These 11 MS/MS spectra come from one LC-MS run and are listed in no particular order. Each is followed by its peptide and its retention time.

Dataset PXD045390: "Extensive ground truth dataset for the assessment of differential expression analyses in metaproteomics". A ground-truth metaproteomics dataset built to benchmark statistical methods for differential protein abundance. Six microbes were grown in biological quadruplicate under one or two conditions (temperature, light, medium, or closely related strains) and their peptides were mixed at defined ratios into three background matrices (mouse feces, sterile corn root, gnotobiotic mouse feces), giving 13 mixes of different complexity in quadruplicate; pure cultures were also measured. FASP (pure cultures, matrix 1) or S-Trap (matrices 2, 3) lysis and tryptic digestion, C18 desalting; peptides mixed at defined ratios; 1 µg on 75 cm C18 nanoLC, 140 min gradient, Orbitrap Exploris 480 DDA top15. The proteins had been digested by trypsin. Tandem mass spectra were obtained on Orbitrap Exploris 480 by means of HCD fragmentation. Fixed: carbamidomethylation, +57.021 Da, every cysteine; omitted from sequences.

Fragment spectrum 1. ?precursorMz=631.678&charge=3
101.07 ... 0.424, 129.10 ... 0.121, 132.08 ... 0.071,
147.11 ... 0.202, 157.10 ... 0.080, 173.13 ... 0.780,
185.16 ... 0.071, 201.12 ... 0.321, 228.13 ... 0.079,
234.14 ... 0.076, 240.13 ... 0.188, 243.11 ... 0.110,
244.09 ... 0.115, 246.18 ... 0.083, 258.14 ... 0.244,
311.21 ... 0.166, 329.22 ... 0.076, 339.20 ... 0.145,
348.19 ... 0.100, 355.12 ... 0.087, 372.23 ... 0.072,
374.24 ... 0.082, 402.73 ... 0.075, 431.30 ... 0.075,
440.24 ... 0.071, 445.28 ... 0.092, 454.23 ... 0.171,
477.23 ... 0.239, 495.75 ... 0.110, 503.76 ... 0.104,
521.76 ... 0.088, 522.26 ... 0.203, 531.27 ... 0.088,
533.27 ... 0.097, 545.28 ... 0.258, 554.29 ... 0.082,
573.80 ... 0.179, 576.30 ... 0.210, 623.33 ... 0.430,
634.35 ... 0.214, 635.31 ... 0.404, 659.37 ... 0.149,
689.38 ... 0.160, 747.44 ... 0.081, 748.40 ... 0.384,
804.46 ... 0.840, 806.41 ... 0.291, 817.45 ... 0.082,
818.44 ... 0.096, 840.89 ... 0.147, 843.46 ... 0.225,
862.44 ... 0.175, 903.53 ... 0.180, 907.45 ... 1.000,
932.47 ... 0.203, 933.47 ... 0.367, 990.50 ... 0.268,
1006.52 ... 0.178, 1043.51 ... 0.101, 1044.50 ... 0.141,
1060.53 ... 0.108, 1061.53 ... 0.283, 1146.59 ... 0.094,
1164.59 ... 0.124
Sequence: RYDTVINQVGITETRK
Conf.: near certain
Matched peaks: y1+ = 147.11; y5+ = 634.35; y6+ = 747.44; y7+ = 804.46; y7++ = 402.73; y8+ = 903.53; b5+ = 635.31; b6+ = 748.40; b7+ = 862.44; b8+ = 990.50; b8++ = 495.75; b9++ = 545.28; b10+ = 1146.59; b10++ = 573.80; y1-H2O+ = 129.10; imm. Q = 101.07
Further peaks fit a co-eluting peptide: VGTVTM(+15.99)DVAGAVK [z=2] - b2+ = 157.10; y2+ = 246.18; b3+ = 258.14; y4+ = 374.24; y5+ = 445.28; y7+ = 659.37; y8+ = 806.41; y9+ = 907.45; y10+ = 1006.52; y12+ = 1164.59
Elution time: 60.2 minutes

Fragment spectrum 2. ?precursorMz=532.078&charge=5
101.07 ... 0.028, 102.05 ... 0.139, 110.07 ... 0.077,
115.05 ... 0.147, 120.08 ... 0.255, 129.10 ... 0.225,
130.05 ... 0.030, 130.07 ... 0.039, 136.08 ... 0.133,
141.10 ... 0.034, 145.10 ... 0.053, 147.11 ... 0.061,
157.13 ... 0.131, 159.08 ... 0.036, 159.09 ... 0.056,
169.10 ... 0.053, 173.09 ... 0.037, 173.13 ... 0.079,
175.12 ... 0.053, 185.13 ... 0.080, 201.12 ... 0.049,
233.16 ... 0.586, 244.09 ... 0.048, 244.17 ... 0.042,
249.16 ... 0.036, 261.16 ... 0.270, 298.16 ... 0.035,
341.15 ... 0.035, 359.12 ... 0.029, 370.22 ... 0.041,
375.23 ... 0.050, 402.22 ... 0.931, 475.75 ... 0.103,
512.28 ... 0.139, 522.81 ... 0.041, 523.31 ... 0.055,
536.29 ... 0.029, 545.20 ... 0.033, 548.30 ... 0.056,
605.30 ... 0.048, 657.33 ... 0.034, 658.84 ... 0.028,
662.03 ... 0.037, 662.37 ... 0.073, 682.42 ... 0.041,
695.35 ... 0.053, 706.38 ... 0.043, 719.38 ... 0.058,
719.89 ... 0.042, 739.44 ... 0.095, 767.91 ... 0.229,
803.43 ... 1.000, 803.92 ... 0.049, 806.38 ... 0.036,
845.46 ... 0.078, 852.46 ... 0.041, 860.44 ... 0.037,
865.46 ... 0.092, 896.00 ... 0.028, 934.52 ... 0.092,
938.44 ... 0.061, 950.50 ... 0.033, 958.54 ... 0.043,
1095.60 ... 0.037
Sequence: GGEDWKPPALAPDQVHLYGLHTVR
Conf.: near certain
Matched peaks: y1+ = 175.12; y3+ = 375.23; y7+ = 845.46; y8+ = 958.54; y9+ = 1095.60; y9++ = 548.30; y12++ = 719.38; y13++ = 767.91; y13+++ = 512.28; y14++ = 803.43; y18+++ = 662.03; b2+ = 115.05; b3+ = 244.09; b4+ = 359.12; b5+ = 545.20; b9+ = 938.44; PDQ internal = 341.15; imm. Q = 101.07; imm. E = 102.05; imm. H = 110.07; imm. Y = 136.08; imm. W = 159.09; y18+++ isotope = 662.37
Elution time: 92.8 minutes

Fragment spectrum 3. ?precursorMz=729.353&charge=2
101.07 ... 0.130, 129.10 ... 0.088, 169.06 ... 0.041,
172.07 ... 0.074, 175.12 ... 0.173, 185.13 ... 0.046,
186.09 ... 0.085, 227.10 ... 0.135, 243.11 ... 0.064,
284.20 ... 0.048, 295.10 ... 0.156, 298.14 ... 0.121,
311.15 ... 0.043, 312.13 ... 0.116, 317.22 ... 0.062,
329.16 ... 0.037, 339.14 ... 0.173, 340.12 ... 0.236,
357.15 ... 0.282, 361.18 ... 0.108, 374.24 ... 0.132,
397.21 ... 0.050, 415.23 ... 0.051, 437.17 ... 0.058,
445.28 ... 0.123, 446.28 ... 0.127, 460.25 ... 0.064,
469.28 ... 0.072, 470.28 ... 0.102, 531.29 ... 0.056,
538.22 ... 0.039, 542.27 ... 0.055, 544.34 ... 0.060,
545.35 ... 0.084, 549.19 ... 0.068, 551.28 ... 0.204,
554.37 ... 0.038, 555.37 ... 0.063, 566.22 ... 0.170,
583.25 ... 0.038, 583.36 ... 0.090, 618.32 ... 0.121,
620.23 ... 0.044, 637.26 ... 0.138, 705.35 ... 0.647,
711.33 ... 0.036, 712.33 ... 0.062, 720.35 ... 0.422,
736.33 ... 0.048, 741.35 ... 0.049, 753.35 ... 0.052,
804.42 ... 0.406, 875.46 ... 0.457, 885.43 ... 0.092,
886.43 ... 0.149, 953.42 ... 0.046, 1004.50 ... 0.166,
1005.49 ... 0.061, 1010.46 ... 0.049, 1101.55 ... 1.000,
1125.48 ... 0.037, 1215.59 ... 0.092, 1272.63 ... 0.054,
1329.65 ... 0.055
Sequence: QGGNPEAVSSAVADR
Conf.: near certain
Matched peaks: y1+ = 175.12; y3+ = 361.18; y4+ = 460.25; y5+ = 531.29; y6+ = 618.32; y7+ = 705.35; y8+ = 804.42; y9+ = 875.46; y10+ = 1004.50; y11+ = 1101.55; y11++ = 551.28; y12+ = 1215.59; y13+ = 1272.63; y14+ = 1329.65; b2+ = 186.09; b3+ = 243.11; b4+ = 357.15; b6+ = 583.25; b8+ = 753.35; y11-H2O++ = 542.27; b2-NH3+ = 169.06; b4-H2O+ = 339.14; b4-NH3+ = 340.12; b5-NH3+ = 437.17; b6-NH3+ = 566.22; b7-NH3+ = 637.26; b8-NH3+ = 736.33; a1+ = 101.07; a4+ = 329.16; prec-H2O++ = 720.35; GN internal = 172.07; PE internal = 227.10; PEA internal = 298.14; PEAV internal = 397.21
Elution time: 50.1 minutes

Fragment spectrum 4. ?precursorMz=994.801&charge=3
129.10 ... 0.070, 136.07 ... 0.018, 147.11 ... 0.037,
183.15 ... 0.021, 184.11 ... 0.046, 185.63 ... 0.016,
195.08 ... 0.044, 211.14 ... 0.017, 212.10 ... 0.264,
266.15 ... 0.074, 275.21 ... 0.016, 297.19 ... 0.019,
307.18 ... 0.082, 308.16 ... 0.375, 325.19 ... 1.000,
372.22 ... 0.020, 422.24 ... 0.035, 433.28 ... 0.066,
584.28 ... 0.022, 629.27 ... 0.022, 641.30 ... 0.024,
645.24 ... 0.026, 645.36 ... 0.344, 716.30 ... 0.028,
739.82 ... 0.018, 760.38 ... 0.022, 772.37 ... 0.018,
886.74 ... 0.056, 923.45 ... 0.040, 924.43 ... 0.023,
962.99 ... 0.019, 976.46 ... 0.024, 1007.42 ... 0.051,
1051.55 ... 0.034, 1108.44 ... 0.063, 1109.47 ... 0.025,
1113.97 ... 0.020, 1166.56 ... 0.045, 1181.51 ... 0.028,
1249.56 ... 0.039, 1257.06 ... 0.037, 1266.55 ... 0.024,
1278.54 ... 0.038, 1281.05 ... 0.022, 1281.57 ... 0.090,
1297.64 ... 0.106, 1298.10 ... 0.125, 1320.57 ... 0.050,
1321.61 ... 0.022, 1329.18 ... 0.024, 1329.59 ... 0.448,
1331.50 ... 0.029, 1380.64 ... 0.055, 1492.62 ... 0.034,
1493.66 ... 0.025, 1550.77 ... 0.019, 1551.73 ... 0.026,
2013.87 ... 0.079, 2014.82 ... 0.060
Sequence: NPIPPTM(+15.99)WSYNDAVVDDKYDPDASKK
Conf.: near certain
Matched peaks: y1+ = 147.11; y2+ = 275.21; y4+ = 433.28; y6+ = 645.36; y7+ = 760.38; y8+ = 923.45; y9+ = 1051.55; y10+ = 1166.56; y11+ = 1281.57; y11++ = 641.30; y12+ = 1380.64; y14+ = 1550.77; y23++ = 1329.59; y23+++ = 886.74; y24+++ = 924.43; b2+ = 212.10; b3+ = 325.19; b4+ = 422.24; y1-H2O+ = 129.10; y23-H2O++ = 1320.57; b2-NH3+ = 195.08; b3-H2O+ = 307.18; b3-NH3+ = 308.16; b22-H2O++ = 1266.55; a2+ = 184.11; a3+ = 297.19; PI-CO internal = 183.15; PI internal = 211.14; PPTM(+15.99)W internal = 629.27; PPTM(+15.99)WS internal = 716.30; imm. Y = 136.07
Elution time: 84.7 minutes

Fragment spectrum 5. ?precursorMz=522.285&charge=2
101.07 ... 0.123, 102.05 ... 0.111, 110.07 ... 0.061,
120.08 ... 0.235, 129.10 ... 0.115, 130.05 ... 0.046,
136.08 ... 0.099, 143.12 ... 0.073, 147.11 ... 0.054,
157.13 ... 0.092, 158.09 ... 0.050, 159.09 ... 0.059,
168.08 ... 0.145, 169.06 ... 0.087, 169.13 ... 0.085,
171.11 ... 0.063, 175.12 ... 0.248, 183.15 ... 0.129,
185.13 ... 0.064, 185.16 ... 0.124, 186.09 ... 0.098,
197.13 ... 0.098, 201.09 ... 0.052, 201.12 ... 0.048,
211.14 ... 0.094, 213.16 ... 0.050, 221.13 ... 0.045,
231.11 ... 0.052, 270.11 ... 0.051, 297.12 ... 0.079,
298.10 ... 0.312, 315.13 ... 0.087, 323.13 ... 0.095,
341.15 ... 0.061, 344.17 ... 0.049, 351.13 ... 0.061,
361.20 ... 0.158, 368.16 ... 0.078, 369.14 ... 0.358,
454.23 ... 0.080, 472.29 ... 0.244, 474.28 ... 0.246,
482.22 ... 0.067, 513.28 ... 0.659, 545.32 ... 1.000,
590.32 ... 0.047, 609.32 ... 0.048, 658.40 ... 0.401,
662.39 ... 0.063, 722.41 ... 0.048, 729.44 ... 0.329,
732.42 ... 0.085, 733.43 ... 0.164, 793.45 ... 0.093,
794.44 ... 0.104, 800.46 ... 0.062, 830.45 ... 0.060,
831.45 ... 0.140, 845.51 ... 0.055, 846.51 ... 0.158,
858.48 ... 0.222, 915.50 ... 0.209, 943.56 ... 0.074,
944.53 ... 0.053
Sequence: QGEAIALWR
Conf.: near certain
Matched peaks: y1+ = 175.12; y2+ = 361.20; y3+ = 474.28; y4+ = 545.32; y5+ = 658.40; y6+ = 729.44; y7+ = 858.48; y8+ = 915.50; b2+ = 186.09; b3+ = 315.13; y2-NH3+ = 344.17; b2-H2O+ = 168.08; b2-NH3+ = 169.06; b3-H2O+ = 297.12; b3-NH3+ = 298.10; b4-H2O+ = 368.16; b4-NH3+ = 369.14; b5-NH3+ = 482.22; a1+ = 101.07; a2+ = 158.09; prec-H2O++ = 513.28; AI-CO internal = 157.13; AI internal = 185.13; EA internal = 201.09; imm. E = 102.05; imm. W = 159.09
Elution time: 80.3 minutes

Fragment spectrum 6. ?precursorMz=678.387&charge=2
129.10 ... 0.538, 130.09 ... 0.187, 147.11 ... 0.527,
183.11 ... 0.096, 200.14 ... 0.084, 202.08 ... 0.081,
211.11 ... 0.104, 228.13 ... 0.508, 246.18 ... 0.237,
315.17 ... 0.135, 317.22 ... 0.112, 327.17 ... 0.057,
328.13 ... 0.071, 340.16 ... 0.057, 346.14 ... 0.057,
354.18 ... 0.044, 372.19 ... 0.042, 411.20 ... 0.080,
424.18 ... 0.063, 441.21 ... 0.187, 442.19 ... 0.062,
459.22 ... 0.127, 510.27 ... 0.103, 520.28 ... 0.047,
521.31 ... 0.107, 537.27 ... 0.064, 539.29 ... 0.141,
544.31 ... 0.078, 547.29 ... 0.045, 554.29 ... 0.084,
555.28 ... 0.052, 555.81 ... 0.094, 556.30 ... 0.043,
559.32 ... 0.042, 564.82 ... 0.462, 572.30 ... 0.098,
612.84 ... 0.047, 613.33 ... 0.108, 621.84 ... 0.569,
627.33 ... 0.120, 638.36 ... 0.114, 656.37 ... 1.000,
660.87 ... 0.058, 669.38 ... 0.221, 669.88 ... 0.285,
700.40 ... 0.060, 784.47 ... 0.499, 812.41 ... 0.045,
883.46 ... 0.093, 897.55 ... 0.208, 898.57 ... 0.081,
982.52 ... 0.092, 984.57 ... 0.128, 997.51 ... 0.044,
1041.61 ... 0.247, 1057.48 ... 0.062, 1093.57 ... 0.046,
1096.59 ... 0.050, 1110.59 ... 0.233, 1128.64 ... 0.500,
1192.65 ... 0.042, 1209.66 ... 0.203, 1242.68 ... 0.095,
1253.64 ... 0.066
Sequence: INSGSIKPNQAVK
Conf.: near certain
Matched peaks: y1+ = 147.11; y2+ = 246.18; y3+ = 317.22; y5+ = 559.32; y6+ = 656.37; y7+ = 784.47; y8+ = 897.55; y10+ = 1041.61; y10++ = 521.31; y11+ = 1128.64; y11++ = 564.82; y12+ = 1242.68; y12++ = 621.84; b2+ = 228.13; b3+ = 315.17; b4+ = 372.19; b5+ = 459.22; b6+ = 572.30; b7+ = 700.40; b10++ = 520.28; b11+ = 1110.59; b12+ = 1209.66; y1-H2O+ = 129.10; y1-NH3+ = 130.09; y12-H2O++ = 612.84; y12-NH3++ = 613.33; b2-NH3+ = 211.11; b4-H2O+ = 354.18; b5-H2O+ = 441.21; b5-NH3+ = 442.19; b6-H2O+ = 554.29; b11-NH3+ = 1093.57; b11-NH3++ = 547.29; a2+ = 200.14; a6+ = 544.31; prec-H2O++ = 669.38; prec-NH3++ = 669.88; NS internal = 202.08; PNQ internal = 340.16; NSGS internal = 346.14; PNQA internal = 411.20; PNQAV internal = 510.27
Elution time: 39.5 minutes

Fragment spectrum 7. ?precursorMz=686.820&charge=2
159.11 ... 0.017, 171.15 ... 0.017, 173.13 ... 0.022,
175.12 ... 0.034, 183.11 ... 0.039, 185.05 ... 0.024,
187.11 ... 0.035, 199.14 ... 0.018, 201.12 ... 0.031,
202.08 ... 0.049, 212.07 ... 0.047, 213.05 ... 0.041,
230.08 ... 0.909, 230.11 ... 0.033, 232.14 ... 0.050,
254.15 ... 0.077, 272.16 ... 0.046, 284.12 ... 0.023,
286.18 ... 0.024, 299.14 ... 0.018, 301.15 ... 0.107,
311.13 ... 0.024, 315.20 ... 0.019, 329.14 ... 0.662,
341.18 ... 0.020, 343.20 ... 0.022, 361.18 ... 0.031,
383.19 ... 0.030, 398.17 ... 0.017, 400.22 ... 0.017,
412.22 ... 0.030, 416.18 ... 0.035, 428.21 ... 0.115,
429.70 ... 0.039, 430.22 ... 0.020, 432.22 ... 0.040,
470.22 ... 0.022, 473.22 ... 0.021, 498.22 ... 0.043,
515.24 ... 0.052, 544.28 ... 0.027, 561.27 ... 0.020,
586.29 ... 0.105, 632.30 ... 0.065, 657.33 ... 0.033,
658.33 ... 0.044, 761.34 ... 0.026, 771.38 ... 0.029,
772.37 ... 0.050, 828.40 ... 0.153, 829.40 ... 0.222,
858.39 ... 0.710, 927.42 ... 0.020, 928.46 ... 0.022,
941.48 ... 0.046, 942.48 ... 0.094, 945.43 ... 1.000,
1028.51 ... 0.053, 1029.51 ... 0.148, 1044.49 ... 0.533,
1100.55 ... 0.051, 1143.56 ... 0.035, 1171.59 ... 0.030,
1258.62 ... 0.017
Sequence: DNVVSPEAEAEGR
Conf.: near certain
Matched peaks: y1+ = 175.12; y2+ = 232.14; y3+ = 361.18; y4+ = 432.22; y5+ = 561.27; y6+ = 632.30; y7+ = 761.34; y8+ = 858.39; y8++ = 429.70; y9+ = 945.43; y9++ = 473.22; y10+ = 1044.49; y11+ = 1143.56; b2+ = 230.08; b3+ = 329.14; b4+ = 428.21; b5+ = 515.24; y9-H2O+ = 927.42; b2-H2O+ = 212.07; b2-NH3+ = 213.05; b3-H2O+ = 311.13; b5-NH3+ = 498.22; a2+ = 202.08; a3+ = 301.15; a4+ = 400.22; VS-CO internal = 159.11; VV-CO internal = 171.15; VS internal = 187.11; VV internal = 199.14; VVS internal = 286.18
Further peaks fit a co-eluting peptide: LSAASLGNAPQGER [z=2] - b2+ = 201.12; b3+ = 272.16; y5+ = 586.29; y6+ = 657.33; y7+ = 771.38; y8+ = 828.40; y9+ = 941.48; y10+ = 1028.51
Elution time: 54.8 minutes

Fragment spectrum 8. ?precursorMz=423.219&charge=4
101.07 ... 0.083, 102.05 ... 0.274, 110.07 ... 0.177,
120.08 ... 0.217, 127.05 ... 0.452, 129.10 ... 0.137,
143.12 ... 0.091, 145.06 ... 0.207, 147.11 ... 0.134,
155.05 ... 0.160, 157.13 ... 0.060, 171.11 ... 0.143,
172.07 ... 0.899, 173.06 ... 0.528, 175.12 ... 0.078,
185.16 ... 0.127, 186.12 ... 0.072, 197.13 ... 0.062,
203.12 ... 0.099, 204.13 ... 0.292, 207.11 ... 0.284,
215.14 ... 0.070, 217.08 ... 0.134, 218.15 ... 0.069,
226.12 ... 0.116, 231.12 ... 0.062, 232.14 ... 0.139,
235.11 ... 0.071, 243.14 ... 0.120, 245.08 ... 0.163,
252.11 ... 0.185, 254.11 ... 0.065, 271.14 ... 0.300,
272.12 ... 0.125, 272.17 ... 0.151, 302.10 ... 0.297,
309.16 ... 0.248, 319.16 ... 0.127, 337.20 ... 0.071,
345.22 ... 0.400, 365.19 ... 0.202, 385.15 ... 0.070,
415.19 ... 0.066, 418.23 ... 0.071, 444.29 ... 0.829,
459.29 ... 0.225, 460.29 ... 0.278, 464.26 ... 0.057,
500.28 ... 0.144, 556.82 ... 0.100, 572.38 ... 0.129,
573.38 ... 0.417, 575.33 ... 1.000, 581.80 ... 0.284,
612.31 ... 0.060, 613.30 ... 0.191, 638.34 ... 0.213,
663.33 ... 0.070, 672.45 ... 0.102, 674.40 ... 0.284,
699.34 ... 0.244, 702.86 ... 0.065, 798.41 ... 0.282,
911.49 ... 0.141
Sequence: IGDELGGHIVSGHVDGK
Conf.: near certain
Matched peaks: y1+ = 147.11; y2+ = 204.13; y3+ = 319.16; y4+ = 418.23; y6+ = 612.31; y7+ = 699.34; y8+ = 798.41; y9+ = 911.49; y12++ = 581.80; y13++ = 638.34; y14++ = 702.86; b2+ = 171.11; y1-H2O+ = 129.10; y2-H2O+ = 186.12; a2+ = 143.12; imm. E = 102.05; imm. H = 110.07
Further peaks fit a co-eluting peptide: GNVMVIGR [z=2] - b2+ = 172.07; y1+ = 175.12; y2+ = 232.14; b3+ = 271.14; y3+ = 345.22; y4+ = 444.29; y5+ = 575.33; y6+ = 674.40
Elution time: 55.5 minutes

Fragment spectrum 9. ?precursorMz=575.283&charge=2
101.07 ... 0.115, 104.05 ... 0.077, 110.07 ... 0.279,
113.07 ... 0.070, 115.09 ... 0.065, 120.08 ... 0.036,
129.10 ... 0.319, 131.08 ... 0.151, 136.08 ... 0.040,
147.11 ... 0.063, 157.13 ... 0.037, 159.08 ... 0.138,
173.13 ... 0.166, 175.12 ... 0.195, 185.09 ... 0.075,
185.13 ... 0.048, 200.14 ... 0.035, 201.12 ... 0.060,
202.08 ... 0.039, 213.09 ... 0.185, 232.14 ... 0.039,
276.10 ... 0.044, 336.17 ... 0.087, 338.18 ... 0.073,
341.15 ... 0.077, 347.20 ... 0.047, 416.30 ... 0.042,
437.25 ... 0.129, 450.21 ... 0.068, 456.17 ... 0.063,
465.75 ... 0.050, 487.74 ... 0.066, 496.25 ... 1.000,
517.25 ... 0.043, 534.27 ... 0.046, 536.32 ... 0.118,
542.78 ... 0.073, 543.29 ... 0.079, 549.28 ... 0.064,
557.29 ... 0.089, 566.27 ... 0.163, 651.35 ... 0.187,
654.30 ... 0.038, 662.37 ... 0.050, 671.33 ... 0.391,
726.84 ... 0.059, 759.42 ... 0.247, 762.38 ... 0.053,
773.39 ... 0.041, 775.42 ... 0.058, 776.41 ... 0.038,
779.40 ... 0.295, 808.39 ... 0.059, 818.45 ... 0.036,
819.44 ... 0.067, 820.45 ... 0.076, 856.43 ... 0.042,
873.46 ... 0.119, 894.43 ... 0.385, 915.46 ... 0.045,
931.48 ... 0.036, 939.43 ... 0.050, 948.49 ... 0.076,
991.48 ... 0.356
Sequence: GTPDQDVVYR
Conf.: near certain
Matched peaks: y1+ = 175.12; y2+ = 338.18; y3+ = 437.25; y4+ = 536.32; y5+ = 651.35; y6+ = 779.40; y7+ = 894.43; y8+ = 991.48; y8++ = 496.25; b2+ = 159.08; y6-NH3+ = 762.38; y8-NH3++ = 487.74; a2+ = 131.08; prec-H2O++ = 566.27; PD-CO internal = 185.09; PD internal = 213.09; PDQ internal = 341.15; PDQD internal = 456.17; imm. Q = 101.07; imm. Y = 136.08
Elution time: 51.0 minutes

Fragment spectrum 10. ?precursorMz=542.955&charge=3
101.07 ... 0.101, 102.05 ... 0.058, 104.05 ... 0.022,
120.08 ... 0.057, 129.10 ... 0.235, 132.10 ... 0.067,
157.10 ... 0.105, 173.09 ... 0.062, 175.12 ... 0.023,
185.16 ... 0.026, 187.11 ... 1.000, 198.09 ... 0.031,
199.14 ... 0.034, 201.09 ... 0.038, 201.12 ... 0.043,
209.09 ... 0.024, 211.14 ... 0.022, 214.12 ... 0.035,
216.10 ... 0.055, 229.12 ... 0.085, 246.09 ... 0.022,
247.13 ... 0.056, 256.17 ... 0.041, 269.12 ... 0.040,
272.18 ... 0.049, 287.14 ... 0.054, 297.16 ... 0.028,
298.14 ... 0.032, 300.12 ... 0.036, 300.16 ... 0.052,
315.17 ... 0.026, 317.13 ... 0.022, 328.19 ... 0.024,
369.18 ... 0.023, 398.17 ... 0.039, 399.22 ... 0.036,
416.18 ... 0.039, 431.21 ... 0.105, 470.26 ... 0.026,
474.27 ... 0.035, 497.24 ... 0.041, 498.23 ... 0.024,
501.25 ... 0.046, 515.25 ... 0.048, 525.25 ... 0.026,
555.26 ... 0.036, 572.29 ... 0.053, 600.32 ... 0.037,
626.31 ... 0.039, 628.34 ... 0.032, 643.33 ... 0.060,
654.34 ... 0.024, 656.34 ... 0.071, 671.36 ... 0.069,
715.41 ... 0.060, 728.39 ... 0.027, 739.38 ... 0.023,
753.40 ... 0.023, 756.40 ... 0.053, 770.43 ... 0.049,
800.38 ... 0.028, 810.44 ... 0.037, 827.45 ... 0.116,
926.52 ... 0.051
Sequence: GVVNMAALAVVEASQPA
Conf.: near certain
Matched peaks: y2+ = 187.11; y3+ = 315.17; b2+ = 157.10; b3+ = 256.17; b5+ = 501.25; b6+ = 572.29; b7+ = 643.33; b8+ = 756.40; b9+ = 827.45; b10+ = 926.52; y3-H2O+ = 297.16; y3-NH3+ = 298.14; b6-NH3+ = 555.26; b7-NH3+ = 626.31; b8-NH3+ = 739.38; a2+ = 129.10; EA-CO internal = 173.09; SQ-H2O internal = 198.09; VV internal = 199.14; EA internal = 201.09; VE-CO internal = 201.12; VN internal = 214.12; SQ internal = 216.10; VE internal = 229.12; NM internal = 246.09; ASQ-H2O internal = 269.12; ASQ internal = 287.14; NMA internal = 317.13; VVE internal = 328.19; AVVE internal = 399.22; EASQ internal = 416.18; imm. Q = 101.07; imm. E = 102.05; imm. M = 104.05
Elution time: 122.7 minutes

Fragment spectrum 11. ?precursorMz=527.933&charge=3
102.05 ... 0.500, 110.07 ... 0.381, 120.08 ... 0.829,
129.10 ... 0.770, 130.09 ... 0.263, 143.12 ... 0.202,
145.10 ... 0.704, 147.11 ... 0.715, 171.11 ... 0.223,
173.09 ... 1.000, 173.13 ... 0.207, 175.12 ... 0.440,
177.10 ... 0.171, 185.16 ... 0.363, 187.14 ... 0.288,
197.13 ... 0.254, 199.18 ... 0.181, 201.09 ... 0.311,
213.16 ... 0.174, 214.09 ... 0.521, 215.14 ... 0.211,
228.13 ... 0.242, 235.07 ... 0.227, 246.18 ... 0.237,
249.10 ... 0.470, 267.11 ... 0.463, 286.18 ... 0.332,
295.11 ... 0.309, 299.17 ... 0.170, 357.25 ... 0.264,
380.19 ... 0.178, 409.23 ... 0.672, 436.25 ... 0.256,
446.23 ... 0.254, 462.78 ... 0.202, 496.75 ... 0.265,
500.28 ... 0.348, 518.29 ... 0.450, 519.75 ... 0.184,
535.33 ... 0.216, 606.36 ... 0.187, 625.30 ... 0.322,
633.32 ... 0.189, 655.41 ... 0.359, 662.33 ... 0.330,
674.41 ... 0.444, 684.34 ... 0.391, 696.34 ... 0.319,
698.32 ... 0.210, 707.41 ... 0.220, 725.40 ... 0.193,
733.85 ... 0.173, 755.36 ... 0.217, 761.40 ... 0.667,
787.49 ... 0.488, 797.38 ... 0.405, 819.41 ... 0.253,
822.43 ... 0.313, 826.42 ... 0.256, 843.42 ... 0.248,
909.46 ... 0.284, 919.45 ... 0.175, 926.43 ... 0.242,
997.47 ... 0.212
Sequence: TALVAEAETATDPHR
Conf.: near certain
Matched peaks: y1+ = 175.12; y3+ = 409.23; y5+ = 625.30; y6+ = 696.34; y7+ = 797.38; y8+ = 926.43; y9+ = 997.47; b2+ = 173.09; b3+ = 286.18; a2+ = 145.10; imm. E = 102.05; imm. H = 110.07
Further peaks fit a co-eluting peptide: M(+15.99)SDTAVAFAK [z=2] - y1+ = 147.11; b2+ = 235.07; y4+ = 436.25; y6+ = 606.36; y7+ = 707.41; y8+ = 822.43; y9+ = 909.46
Elution time: 58.0 minutes